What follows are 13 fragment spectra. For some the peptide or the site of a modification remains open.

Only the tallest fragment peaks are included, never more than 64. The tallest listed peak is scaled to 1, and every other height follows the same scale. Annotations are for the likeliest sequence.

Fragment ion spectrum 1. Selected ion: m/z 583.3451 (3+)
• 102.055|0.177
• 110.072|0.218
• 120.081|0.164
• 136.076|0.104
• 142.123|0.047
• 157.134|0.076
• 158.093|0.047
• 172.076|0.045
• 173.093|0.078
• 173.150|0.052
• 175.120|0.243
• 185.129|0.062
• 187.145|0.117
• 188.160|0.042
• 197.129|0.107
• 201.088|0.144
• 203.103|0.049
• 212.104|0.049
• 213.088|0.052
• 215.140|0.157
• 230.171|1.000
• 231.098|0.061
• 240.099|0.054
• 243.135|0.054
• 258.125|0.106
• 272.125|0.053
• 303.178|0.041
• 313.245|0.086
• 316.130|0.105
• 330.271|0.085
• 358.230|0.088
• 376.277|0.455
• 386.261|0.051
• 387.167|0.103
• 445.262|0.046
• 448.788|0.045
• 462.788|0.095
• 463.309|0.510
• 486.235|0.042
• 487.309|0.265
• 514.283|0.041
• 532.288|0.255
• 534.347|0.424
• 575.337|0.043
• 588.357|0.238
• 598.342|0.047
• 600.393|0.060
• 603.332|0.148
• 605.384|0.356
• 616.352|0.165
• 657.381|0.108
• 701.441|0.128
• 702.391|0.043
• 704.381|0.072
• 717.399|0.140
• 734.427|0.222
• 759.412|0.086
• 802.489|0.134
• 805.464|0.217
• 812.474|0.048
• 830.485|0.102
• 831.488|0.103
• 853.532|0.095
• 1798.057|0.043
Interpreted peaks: 102.055 [imm. E] | 187.145 [a2] | 197.129 [b2-H2O] | 215.140 [b2] | 230.171 [whole tag] | 272.125 [int(AEA)] | 376.277 [y1] | 463.309 [y2] | 534.347 [y3] | 588.357 [y4-NH3] | 598.342 [int(EK[+229.1629]E-H2O)] | 600.393 [int(K[+229.1629]EL)] | 605.384 [y4] | 616.352 [int(EK[+229.1629]E)] | 701.441 [b4] | 717.399 [y5-NH3] | 734.427 [y5] | 802.489 [a5] | 805.464 [y6] | 812.474 [b5-H2O] | 830.485 [b5] | 831.488 [b5 M+1]
Best match: LTEK[+229.1629]ELAEAASK[+229.1629]
Confidence: very high

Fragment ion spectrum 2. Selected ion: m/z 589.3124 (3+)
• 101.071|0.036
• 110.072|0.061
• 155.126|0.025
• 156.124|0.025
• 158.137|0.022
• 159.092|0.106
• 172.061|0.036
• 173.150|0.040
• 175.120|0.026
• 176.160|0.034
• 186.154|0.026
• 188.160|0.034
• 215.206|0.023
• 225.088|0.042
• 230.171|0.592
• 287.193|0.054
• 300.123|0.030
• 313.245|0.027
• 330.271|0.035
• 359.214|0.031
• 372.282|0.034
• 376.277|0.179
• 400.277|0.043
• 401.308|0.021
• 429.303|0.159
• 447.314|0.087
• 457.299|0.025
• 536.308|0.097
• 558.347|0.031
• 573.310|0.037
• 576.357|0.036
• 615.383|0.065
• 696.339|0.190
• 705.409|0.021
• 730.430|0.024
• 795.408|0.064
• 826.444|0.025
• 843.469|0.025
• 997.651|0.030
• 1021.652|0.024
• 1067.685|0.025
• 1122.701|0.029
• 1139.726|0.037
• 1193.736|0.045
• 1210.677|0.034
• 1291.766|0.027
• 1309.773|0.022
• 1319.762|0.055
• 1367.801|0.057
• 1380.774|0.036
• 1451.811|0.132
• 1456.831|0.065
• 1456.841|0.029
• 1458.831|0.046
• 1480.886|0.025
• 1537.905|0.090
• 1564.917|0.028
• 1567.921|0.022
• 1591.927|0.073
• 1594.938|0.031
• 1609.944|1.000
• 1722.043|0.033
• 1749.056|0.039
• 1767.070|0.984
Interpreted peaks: 101.071 [imm. Q] | 159.092 [imm. W] | 230.171 [whole tag] | 330.271 [a1] | 376.277 [y1] | 401.308 [a2] | 429.303 [b2] | 536.308 [y2] | 615.383 [b3] | 696.339 [y3] | 795.408 [y4] | 826.444 [b5-NH3] | 843.469 [b5]
Best match: K[+229.1629]AWNNQVC[+57.0215]C[+57.0215]K[+229.1629]
Confidence: high
Alternatives: [+229.1629]-KAWNNQVC[+57.0215]C[+57.0215]K[+229.1629], very low

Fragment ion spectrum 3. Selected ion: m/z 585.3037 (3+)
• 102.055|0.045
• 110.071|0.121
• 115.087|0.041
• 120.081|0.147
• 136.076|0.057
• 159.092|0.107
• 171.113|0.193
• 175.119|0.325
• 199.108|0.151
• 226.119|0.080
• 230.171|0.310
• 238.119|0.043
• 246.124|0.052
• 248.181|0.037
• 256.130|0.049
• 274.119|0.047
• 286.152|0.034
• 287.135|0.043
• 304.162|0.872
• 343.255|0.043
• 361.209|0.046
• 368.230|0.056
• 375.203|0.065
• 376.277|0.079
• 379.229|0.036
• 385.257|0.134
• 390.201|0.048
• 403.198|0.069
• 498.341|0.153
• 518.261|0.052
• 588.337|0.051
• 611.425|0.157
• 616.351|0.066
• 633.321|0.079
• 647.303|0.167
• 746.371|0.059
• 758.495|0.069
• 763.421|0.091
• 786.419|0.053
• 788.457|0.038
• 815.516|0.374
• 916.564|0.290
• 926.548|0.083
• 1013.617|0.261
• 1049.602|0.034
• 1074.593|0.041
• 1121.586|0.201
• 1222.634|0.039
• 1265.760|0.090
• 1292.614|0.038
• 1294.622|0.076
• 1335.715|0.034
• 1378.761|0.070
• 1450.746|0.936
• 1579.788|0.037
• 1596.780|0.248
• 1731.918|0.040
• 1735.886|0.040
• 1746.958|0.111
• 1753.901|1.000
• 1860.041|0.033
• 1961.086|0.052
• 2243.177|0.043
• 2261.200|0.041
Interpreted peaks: 102.055 [imm. E] | 175.119 [y1] | 230.171 [whole tag] | 286.152 [y2-H2O] | 287.135 [y2-NH3] | 304.162 [y2] | 361.209 [b1] | 588.337 [b3] | 633.321 [y5] | 788.457 [b5] | 1121.586 [b8] | 1222.634 [b9] | 1335.715 [b10] | 1450.746 [b11] | 1579.788 [b12] | 1753.901 [precursor]
Best match: [+229.1629]-MINLSVPDTIDER and a sodium ion in place of a proton (+21.982 Da), position not fixed by the fragments
Confidence: high

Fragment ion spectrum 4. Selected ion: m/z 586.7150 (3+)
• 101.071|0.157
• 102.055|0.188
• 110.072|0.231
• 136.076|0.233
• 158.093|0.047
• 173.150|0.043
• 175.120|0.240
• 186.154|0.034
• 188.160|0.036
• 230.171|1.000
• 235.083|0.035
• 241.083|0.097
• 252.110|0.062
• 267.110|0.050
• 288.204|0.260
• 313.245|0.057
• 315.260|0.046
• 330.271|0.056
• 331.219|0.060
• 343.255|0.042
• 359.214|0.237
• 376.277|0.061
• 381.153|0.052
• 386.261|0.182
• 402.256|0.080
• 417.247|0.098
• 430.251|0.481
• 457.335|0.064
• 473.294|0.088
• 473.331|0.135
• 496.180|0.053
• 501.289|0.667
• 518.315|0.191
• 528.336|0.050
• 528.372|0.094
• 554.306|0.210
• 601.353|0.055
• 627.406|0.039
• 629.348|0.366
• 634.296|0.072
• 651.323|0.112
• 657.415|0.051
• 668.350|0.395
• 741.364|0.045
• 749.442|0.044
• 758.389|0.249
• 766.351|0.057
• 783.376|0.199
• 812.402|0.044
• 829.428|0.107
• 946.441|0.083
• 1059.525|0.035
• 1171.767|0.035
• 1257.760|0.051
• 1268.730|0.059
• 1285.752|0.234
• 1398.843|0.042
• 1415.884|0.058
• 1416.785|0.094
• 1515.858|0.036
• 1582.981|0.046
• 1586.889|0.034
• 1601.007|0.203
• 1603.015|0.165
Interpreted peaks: 101.071 [imm. Q] | 230.171 [whole tag] | 315.260 [a1] | 343.255 [b1] | 376.277 [y1] | 473.331 [y2] | 528.336 [b3] | 627.406 [b4]
Best match: [+229.1629]-LGQVSVK[+229.1629]NPK[+229.1629] selected as M+1
Confidence: moderate

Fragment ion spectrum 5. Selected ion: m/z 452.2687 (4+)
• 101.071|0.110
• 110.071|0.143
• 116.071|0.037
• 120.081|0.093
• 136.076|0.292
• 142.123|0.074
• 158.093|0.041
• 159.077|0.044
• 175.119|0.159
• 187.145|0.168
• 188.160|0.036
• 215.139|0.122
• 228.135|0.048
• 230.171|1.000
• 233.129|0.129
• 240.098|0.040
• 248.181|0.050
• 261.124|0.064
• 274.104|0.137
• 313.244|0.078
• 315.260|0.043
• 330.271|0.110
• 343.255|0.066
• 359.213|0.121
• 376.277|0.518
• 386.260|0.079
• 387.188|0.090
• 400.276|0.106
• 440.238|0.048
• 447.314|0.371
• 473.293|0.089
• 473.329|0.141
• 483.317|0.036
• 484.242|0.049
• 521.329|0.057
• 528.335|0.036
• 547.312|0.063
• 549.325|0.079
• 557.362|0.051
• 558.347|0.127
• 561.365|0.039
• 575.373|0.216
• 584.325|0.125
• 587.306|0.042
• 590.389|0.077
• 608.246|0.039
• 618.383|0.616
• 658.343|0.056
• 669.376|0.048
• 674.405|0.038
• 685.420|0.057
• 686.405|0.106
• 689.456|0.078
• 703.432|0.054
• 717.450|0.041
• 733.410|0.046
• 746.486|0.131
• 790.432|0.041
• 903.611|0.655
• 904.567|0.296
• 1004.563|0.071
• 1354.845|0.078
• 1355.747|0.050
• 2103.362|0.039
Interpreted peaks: 101.071 [imm. Q] | 136.076 [imm. Y] | 187.145 [a2] | 215.139 [b2] | 230.171 [whole tag] | 274.104 [int(TGD)] | 376.277 [y1] | 387.188 [b4] | 447.314 [y2] | 484.242 [b5] | 557.362 [y3-H2O] | 558.347 [y3-NH3] | 575.373 [y3] | 618.383 [int(PYK[+229.1629])] | 685.420 [y4-H2O] | 686.405 [y4-NH3] | 703.432 [y4] | 717.450 [int(PYK[+229.1629]V)] | 733.410 [int(DPYK[+229.1629])] | 1004.563 [b7]
Best match: ITGDPYK[+229.1629]VQQAK[+229.1629]
Confidence: very high

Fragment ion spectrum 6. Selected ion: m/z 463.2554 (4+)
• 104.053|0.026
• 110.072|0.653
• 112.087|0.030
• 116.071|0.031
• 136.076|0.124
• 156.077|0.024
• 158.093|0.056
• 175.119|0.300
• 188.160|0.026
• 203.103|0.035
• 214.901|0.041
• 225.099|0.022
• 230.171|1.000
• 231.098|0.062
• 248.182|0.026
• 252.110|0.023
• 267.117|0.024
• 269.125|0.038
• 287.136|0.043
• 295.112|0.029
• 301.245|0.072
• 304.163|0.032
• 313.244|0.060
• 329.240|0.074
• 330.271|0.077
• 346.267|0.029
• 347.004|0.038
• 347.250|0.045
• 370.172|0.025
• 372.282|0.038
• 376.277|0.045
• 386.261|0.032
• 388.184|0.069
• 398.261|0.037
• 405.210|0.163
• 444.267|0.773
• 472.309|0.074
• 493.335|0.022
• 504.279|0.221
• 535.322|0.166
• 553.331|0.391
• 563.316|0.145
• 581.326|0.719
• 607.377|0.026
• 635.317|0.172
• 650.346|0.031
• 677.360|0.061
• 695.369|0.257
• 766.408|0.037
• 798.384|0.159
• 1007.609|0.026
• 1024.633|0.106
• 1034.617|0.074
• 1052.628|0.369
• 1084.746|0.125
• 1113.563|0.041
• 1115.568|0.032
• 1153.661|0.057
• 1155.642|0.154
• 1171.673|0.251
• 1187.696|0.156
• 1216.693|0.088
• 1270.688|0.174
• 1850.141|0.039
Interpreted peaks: 104.053 [imm. M] | 110.072 [imm. H] | 112.087 [imm. R-NH3] | 136.076 [imm. Y] | 158.093 [y1-NH3] | 175.119 [y1] | 203.103 [int(TE-CO)] | 230.171 [whole tag] | 231.098 [int(TE)] | 252.110 [int(HN)] | 267.117 [int(YM-CO)] | 287.136 [y2-NH3] | 295.112 [int(YM)] | 301.245 [a1] | 304.163 [y2] | 329.240 [b1] | 388.184 [y3-NH3] | 405.210 [y3] | 444.267 [b2] | 472.309 [int(NK[+229.1629])] | 504.279 [y4] | 553.331 [a3] | 563.316 [b3-H2O] | 581.326 [b3] | 635.317 [y5] | 677.360 [b4-H2O] | 695.369 [b4] | 798.384 [y6] | 1024.633 [a5] | 1034.617 [b5-H2O] | 1052.628 [b5] | 1155.642 [y7]
Best match: [+229.1629]-VN[+0.9840]HNK[+229.1629]YMVTER
Confidence: very high

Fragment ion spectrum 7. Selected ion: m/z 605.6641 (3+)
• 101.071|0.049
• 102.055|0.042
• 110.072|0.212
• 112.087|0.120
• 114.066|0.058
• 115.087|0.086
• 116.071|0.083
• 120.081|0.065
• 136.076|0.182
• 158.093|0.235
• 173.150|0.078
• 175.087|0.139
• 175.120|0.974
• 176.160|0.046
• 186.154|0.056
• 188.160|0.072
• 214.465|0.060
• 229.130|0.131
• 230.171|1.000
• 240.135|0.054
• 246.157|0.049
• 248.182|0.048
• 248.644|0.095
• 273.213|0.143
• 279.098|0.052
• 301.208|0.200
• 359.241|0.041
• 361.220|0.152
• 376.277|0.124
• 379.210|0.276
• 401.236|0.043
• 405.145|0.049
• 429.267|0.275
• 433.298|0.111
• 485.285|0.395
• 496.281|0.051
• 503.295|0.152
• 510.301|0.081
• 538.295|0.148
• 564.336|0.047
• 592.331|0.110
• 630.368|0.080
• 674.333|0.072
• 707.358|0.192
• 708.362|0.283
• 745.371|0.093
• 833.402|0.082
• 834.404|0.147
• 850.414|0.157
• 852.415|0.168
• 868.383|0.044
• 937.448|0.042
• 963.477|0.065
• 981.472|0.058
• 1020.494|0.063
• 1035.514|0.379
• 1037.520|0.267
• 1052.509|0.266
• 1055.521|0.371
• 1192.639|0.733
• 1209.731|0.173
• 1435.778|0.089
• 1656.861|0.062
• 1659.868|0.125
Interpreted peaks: 110.072 [imm. H] | 112.087 [imm. R-NH3] | 120.081 [imm. F] | 136.076 [imm. Y] | 158.093 [y1-NH3] | 175.120 [y1] | 230.171 [whole tag] | 379.210 [y3] | 401.236 [b2] | 510.301 [a3] | 538.295 [b3] | 1435.778 [b8]
Best match: [+229.1629]-NGHVYK[+229.1629]YDGFR selected as M+1
Confidence: very low

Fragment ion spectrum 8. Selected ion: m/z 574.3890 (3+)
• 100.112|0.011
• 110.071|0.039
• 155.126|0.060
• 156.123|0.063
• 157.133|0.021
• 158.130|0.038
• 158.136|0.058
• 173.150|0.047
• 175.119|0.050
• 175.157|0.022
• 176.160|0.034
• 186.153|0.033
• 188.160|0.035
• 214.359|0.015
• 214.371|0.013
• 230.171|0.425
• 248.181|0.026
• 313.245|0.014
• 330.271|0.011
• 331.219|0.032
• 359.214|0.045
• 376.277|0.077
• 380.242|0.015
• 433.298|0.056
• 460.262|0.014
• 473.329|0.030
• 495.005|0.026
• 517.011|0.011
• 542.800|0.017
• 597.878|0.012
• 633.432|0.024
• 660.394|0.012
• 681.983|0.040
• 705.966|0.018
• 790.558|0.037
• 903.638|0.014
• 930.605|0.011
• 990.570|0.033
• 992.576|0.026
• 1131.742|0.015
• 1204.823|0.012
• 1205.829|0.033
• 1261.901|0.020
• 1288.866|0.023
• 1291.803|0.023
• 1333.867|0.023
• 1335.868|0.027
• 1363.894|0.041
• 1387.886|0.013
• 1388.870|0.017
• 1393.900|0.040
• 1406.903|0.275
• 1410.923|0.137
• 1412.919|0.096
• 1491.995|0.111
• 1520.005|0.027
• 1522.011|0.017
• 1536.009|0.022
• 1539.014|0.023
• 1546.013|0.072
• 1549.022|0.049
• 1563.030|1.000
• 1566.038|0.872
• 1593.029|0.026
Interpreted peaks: 230.171 [whole tag] | 331.219 [a1] | 359.214 [b1] | 376.277 [y1] | 433.298 [y2] | 460.262 [b2] | 790.558 [y3] | 903.638 [y4] | 930.605 [b4]
Best match: [+229.1629]-ETK[+229.1629]IK[+229.1629]GK[+229.1629] selected as M+1
Confidence: high

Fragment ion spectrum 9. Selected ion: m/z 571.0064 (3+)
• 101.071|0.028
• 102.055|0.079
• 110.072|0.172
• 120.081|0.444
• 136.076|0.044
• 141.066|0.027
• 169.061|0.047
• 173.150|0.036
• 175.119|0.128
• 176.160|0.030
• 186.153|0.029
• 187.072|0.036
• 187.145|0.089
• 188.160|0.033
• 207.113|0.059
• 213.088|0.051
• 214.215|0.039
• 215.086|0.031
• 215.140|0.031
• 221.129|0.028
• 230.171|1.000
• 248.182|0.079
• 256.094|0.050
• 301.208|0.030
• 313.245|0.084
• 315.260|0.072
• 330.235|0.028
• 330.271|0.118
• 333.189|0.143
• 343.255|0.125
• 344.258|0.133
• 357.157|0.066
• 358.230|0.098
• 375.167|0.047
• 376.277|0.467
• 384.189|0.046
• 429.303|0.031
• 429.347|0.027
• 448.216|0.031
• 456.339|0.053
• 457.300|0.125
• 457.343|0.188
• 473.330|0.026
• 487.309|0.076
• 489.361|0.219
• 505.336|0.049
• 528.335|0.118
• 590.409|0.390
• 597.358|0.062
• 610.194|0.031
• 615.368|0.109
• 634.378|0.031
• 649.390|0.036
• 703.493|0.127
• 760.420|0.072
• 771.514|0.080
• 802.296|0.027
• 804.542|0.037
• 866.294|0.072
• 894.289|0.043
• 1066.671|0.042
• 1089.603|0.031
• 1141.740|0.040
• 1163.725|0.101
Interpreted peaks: 102.055 [a1] | 120.081 [imm. F] | 169.061 [b2-H2O] | 187.072 [b2] | 230.171 [whole tag] | 256.094 [b3-H2O] | 376.277 [y1] | 489.361 [y2] | 590.409 [y3] | 634.378 [int(FK[+229.1629]E)] | 649.390 [int(GSFK[+229.1629])] | 703.493 [y4] | 760.420 [b5-H2O] | 804.542 [y5]
Best match: EGSFK[+229.1629]ETITLK[+229.1629]
Confidence: very high

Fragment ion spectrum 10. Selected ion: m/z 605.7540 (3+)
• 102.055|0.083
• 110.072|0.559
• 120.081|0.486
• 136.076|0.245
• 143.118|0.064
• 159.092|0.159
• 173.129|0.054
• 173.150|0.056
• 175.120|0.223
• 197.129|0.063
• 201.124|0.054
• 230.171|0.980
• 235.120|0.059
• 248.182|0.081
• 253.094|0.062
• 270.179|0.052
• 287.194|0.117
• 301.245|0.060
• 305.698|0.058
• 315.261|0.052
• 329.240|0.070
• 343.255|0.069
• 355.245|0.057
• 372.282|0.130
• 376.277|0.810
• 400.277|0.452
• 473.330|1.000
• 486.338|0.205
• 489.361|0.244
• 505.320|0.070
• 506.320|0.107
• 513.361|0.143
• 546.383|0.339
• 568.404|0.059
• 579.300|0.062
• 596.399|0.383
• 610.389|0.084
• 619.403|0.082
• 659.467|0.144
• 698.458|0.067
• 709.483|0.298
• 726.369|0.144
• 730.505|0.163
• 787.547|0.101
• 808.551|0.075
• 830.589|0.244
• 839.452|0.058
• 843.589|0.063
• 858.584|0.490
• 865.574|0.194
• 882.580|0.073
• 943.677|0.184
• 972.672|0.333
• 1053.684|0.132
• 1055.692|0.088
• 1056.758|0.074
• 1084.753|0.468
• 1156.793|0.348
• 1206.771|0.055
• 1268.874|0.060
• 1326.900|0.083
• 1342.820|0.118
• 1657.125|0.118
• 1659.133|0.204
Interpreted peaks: 230.171 [whole tag] | 315.261 [a1] | 343.255 [b1] | 376.277 [y1] | 486.338 [b5^2] | 489.361 [y2] | 546.383 [y3] | 659.467 [y4] | 730.505 [y5] | 787.547 [b3] | 830.589 [a4] | 843.589 [y6] | 858.584 [b4] | 1056.758 [a6] | 1084.753 [b6] | 1268.874 [b8]
Best match: [+229.1629]-LK[+229.1629]SALLALGLK[+229.1629] selected as M+1
Confidence: very high

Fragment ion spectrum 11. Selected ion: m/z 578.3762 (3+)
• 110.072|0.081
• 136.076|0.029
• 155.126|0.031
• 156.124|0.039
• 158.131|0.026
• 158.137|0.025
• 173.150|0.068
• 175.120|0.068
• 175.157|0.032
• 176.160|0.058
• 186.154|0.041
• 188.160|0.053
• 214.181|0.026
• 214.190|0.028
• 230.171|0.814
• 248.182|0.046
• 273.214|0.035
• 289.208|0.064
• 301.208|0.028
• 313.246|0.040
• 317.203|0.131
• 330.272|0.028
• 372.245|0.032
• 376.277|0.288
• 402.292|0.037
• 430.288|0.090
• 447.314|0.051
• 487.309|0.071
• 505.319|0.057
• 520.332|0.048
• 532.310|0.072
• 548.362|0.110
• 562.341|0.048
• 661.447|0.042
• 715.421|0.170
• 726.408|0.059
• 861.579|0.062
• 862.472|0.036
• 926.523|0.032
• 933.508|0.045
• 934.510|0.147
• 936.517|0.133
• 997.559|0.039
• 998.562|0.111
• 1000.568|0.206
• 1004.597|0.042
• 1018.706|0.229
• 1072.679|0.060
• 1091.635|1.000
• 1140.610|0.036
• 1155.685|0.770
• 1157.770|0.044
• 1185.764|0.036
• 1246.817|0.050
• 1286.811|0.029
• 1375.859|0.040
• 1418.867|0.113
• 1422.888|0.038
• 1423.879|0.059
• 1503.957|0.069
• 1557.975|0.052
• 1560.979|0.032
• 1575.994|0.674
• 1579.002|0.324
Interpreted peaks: 230.171 [whole tag] | 330.272 [a1] | 376.277 [y1] | 430.288 [y2-NH3] | 447.314 [y2] | 487.309 [b2] | 548.362 [y3] | 661.447 [y4] | 715.421 [b4] | 1018.706 [y5] | 1072.679 [b5] | 1157.770 [a6] | 1185.764 [b6] | 1246.817 [y7] | 1286.811 [b7] | 1375.859 [y8]
Best match: [+229.1629]-KELDK[+229.1629]ITAK[+229.1629]
Confidence: moderate
Alternatives: K[+229.1629]ELDK[+229.1629]ITAK[+229.1629], very low

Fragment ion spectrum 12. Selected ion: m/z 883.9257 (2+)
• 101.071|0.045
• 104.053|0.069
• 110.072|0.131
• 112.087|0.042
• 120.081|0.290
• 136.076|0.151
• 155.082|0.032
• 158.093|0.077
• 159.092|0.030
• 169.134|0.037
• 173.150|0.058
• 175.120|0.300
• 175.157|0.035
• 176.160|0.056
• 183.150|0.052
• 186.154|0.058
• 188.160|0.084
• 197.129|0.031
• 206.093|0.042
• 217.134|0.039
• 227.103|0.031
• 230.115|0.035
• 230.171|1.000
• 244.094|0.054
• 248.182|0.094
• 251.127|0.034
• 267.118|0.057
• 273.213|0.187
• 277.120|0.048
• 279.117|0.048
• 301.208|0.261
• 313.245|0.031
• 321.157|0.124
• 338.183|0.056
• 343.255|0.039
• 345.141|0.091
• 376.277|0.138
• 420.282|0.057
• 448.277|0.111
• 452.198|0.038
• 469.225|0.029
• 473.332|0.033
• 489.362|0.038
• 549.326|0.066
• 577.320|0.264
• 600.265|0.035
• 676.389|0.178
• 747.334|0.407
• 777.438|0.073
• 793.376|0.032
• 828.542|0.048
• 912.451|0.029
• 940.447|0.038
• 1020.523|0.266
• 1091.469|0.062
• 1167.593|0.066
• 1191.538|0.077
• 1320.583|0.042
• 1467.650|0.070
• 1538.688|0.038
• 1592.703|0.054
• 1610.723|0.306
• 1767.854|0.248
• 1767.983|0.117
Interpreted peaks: 101.071 [imm. Q] | 104.053 [imm. M] | 112.087 [imm. R-NH3] | 120.081 [imm. F] | 136.076 [imm. Y] | 158.093 [y1-NH3] | 175.120 [y1] | 230.115 [int(TQ)] | 230.171 [whole tag] | 244.094 [int(QD)] | 273.213 [a1] | 277.120 [int(FE)] | 279.117 [int(FM)] | 301.208 [b1] | 321.157 [y2-NH3] | 338.183 [y2] | 345.141 [int(TQD)] | 420.282 [a2] | 448.277 [b2] | 452.198 [y3-NH3] | 469.225 [y3] | 549.326 [a3] | 577.320 [b3] | 600.265 [y4] | 676.389 [b4] | 747.334 [y5] | 777.438 [b5] | 1020.523 [b7] | 1091.469 [y8] | 1167.593 [b8]
Best match: [+229.1629]-AFEVTQDFMMYR
Confidence: very high
Specificity: one end was not made by the enzyme

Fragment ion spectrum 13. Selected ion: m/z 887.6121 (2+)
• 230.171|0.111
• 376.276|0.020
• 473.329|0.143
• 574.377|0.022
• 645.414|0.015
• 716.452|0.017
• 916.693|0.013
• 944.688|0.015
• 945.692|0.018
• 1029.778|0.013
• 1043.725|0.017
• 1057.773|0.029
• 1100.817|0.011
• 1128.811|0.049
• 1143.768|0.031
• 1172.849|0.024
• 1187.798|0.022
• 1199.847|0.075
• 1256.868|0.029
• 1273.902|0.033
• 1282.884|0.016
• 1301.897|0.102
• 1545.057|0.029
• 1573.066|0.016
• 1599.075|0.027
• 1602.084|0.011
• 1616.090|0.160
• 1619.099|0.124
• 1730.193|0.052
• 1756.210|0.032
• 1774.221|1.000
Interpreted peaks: 230.171 [whole tag] | 376.276 [y1] | 473.329 [y2] | 574.377 [y3] | 645.414 [y4] | 716.452 [y5] | 916.693 [a2] | 944.688 [b2] | 945.692 [b2 M+1] | 1029.778 [a3] | 1057.773 [b3] | 1100.817 [a4] | 1128.811 [b4] | 1199.847 [b5] | 1282.884 [b6-H2O]
Best match: [+229.1629]-K[+229.1629]K[+229.1629]LAATPK[+229.1629] selected as M+1
Confidence: very high

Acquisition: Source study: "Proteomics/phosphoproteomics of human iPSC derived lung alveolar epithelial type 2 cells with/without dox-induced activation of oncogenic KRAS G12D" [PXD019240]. Derived from Homo sapiens. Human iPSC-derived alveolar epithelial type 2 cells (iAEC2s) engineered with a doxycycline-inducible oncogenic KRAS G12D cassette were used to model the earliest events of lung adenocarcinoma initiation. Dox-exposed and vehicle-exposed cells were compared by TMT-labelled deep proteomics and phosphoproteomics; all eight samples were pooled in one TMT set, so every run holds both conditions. The peptides come from proteins digested with trypsin. MS used: Q Exactive HF-X. Fragments with a clear isotope pattern were recalculated as singly charged ions.